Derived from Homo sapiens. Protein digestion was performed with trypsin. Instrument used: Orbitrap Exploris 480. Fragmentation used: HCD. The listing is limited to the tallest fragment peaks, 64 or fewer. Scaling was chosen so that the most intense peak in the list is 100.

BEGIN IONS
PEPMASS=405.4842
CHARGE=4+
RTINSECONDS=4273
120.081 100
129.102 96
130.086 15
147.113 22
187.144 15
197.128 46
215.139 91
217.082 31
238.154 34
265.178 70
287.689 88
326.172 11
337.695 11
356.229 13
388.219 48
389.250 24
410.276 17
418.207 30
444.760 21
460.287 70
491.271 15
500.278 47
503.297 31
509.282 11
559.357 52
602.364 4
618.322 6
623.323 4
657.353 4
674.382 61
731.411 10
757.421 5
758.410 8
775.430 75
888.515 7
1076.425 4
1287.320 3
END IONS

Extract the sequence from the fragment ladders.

The precursor at m/z 405.4842 with charge 4+ has a neutral mass of 1617.908 Da.

y ladder as read from the C-terminus, with water plus a proton (19.018) as the base:
y1 147.113: +128.095 = K
y3 389.250: +242.137 = tentatively E + L/I, or K + N, order unknown
y4 460.287: +71.037 = A
y5 559.357: +99.070 = V
y6 674.382: +115.025 = D
y7 775.430: +101.048 = T
y8 888.515: +113.085 = L/I
The gap from the last y ion to the whole peptide (MH+) is 730.40, which corresponds to residues not identified by this step

b series, read from the N-terminus, beginning at a proton (1.007):
b? 356.229: +355.222 = residues not identified by this step
b? 503.297: +147.068 = F
b? 602.364: +99.067 = V
b? 731.411: +129.047 = E

The steps fix {355.222}FVELTDVA{242.137}K, where a mass stands for residues that they leave open. Leu and Ile weigh the same, so both are written L.

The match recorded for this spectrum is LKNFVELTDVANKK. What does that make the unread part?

355.222 = LKN (calculated 355.222)
242.137 = NK (calculated 242.138)
The whole peptide comes to 1617.909 Da, against 1617.908 measured.

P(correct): 99%
What each peak is:
120.081	immonium F
129.102	y1-H2O
130.086	y1-NH3
147.113	y1
187.144	internal LT-CO
197.128	internal LT-H2O
215.139	internal LT
217.082	internal TD
337.695	y6^2+
356.229	b3
388.219	y7^2+
389.250	y3
444.760	y8^2+
460.287	y4
500.278	y9-H2O^2+
503.297	b4
509.282	y9^2+
559.357	y5
602.364	b5
657.353	y6-NH3
674.382	y6
731.411	b6
757.421	y7-H2O
758.410	y7-NH3
775.430	y7
888.515	y8